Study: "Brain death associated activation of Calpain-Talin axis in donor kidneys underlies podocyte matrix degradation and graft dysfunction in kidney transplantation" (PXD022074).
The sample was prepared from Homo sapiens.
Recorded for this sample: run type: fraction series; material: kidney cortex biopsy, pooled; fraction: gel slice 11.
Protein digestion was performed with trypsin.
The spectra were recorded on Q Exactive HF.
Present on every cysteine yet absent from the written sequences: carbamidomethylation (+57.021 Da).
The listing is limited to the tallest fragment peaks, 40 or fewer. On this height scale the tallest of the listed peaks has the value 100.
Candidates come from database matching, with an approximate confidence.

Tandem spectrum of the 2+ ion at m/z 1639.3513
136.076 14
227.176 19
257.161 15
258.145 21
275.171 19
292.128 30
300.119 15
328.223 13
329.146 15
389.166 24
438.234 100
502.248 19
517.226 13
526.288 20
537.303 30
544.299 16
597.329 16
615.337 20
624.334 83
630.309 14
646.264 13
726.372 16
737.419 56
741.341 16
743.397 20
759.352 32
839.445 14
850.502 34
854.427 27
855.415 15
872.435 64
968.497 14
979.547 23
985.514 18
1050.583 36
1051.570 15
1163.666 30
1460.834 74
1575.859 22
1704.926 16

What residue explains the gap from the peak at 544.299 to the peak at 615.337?
The spacing of 71.038 matches alanine (A), whose residue mass is 71.037.

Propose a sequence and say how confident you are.
IITSEAQELGDTTTLEDPSIIAEILSVYQK - near certain

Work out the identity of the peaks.
* 275.171 = y2
* 438.234 = y3
* 537.303 = y4
* 624.334 = y5
* 737.419 = y6
* 850.502 = y7
* 979.547 = y8
* 1050.583 = y9
* 1163.666 = y10
* 1460.834 = y13
* 1575.859 = y14
* 227.176 = b2
* 328.223 = b3
* 544.299 = b5
* 615.337 = b6
* 743.397 = b7
* 872.435 = b8
* 985.514 = b9
* 257.161 = y2-H2O
* 258.145 = y2-NH3
* 526.288 = b5-H2O
* 597.329 = b6-H2O
* 726.372 = b7-NH3
* 854.427 = b8-H2O
* 855.415 = b8-NH3
* 968.497 = b9-NH3
* 292.128 = internal-YQ
* 300.119 = internal-DPS
* 329.146 = internal-EAQ
* 389.166 = internal-TSEA
* 136.076 = imm. Y

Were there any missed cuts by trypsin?
It has none.

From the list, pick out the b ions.
b2, b3, b5, b6, b7, b8 and b9.

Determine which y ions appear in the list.
y2, y3, y4, y5, y6, y7, y8, y9, y10, y13 and y14.

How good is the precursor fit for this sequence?
The deviation from the calculated m/z of 1639.3505 is +0.5 ppm.